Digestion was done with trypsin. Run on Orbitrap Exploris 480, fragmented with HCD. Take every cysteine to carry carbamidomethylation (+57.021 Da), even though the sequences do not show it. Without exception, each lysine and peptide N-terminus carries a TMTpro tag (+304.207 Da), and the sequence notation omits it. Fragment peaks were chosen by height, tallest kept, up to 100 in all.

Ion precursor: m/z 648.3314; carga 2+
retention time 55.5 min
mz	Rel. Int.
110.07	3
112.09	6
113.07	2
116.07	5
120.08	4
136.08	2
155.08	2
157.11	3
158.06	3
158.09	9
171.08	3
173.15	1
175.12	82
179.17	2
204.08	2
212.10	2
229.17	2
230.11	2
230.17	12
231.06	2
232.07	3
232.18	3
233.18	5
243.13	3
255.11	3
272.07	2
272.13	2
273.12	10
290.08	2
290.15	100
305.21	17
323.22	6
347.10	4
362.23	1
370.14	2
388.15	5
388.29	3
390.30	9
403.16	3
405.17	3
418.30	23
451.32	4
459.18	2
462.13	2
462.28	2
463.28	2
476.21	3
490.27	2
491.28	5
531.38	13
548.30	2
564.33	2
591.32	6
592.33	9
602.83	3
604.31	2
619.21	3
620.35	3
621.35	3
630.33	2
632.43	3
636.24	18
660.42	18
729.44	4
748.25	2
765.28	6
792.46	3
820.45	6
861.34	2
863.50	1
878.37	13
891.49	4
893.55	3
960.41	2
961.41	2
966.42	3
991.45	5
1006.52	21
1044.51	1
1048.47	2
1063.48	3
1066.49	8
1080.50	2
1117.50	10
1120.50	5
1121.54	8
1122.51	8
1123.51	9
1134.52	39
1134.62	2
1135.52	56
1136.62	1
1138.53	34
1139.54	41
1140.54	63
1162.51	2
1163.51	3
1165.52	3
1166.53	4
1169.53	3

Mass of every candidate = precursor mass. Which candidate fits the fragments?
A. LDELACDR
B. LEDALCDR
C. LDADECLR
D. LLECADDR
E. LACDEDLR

LLECADDR, labeled D.

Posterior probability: 99%
Matched peaks:
* 175.12 = y1 +R
* 290.15 = y2 +D
* 405.17 = y3 +D
* 476.21 = y4 +A
* 636.24 = y5 +C
* 765.28 = y6 +E
* 878.37 = y7 +L
* 418.30 = b1 +L
* 531.38 = b2 +L
* 660.42 = b3 +E
* 820.45 = b4 +C
* 891.49 = b5 +A
* 1006.52 = b6 +D
* 1121.54 = b7 +D
* 157.11 = y1-H2O
* 158.09 = y1-NH3
* 272.13 = y2-H2O
* 273.12 = y2-NH3
* 388.15 = y3-NH3
* 459.18 = y4-NH3
* 619.21 = y5-NH3
* 748.25 = y6-NH3
* 861.34 = y7-NH3
* 390.30 = a1
* 632.43 = a3
* 792.46 = a4
* 863.50 = a5
* 204.08 = int(CA-CO)
* 231.06 = int(DD)
* 232.07 = int(CA)
* 243.13 = int(LE)
* 272.07 = int(EC-H2O)
* 290.08 = int(EC)
* 347.10 = int(CAD)
* 403.16 = int(LEC)
* 462.13 = int(CADD)
* 112.09 = imm R-NH3
* 305.21 = tag ion